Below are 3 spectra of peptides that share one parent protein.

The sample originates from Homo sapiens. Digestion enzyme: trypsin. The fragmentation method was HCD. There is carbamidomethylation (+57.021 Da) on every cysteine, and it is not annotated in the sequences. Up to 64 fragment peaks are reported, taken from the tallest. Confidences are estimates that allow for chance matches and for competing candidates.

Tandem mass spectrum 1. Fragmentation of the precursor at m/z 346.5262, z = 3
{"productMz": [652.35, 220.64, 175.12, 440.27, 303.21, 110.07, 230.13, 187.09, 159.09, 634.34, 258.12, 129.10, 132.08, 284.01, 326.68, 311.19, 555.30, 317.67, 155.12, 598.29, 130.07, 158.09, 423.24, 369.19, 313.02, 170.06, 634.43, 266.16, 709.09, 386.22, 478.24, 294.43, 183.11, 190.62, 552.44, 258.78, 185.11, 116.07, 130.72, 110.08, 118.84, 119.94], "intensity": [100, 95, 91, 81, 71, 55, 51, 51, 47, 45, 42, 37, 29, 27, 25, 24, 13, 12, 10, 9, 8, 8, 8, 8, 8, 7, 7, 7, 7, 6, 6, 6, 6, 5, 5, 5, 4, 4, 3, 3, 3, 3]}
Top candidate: KAWPDHKR
Confidence in the match: high, 99%
Fragment ions:
y1	175.12
y2	303.21
y3	440.27
y3²⁺	220.64
y4	555.30
y5	652.35
y5²⁺	326.68
b3	386.22
b5	598.29
y1-NH3	158.09
y3-NH3	423.24
y5-H2O	634.34
y5-H2O²⁺	317.67
b2-NH3	183.11
b3-NH3	369.19
int. AW-CO	230.13
int. AW	258.12
int. HK	266.16
int. PDHK	478.24
immonium H	110.07
immonium W	159.09

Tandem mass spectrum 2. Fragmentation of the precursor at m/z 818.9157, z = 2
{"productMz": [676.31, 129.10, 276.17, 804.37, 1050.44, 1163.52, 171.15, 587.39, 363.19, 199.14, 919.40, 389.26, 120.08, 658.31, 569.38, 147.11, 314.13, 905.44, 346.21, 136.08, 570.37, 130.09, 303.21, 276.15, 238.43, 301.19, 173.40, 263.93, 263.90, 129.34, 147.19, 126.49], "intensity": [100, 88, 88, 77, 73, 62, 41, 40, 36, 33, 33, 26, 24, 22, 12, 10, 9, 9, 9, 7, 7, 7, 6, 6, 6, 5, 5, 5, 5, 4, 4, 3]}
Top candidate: VVFKLMDGAPSESEK
Confidence in the match: high, 99%
Fragment ions:
y1	147.11
y3	363.19
y6	676.31
y8	804.37
y9	919.40
y10	1050.44
y11	1163.52
b2	199.14
b3	346.21
b5	587.39
y1-H2O	129.10
y1-NH3	130.09
y6-H2O	658.31
b5-H2O	569.38
a2	171.15
int. FK	276.17
int. PSE	314.13
int. FKL	389.26
immonium F	120.08

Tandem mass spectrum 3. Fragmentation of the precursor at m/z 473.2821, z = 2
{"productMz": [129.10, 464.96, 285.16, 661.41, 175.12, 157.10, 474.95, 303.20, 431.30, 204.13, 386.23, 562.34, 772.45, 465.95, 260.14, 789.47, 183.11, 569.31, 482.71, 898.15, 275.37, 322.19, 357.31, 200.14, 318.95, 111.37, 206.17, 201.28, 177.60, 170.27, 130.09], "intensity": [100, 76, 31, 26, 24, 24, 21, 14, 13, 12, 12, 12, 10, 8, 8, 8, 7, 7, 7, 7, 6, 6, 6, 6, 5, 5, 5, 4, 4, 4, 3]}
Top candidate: GVQVMKVGK
Confidence in the match: high, 99%
Fragment ions:
y2	204.13
y3	303.20
y4	431.30
y5	562.34
y6	661.41
y7	789.47
b2	157.10
b3	285.16
y1-NH3	130.09
y7-NH3	772.45
a2	129.10
int. MK	260.14

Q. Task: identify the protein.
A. Histone-lysine N-methyltransferase SMYD3 (SMYD3, Q9H7B4).

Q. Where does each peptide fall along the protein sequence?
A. KAWPDHKR (78-85), VVFKLMDGAPSESEK (108-122), GVQVMKVGK (370-378).

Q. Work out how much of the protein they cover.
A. Coverage by residue: 32 of 428 (7%).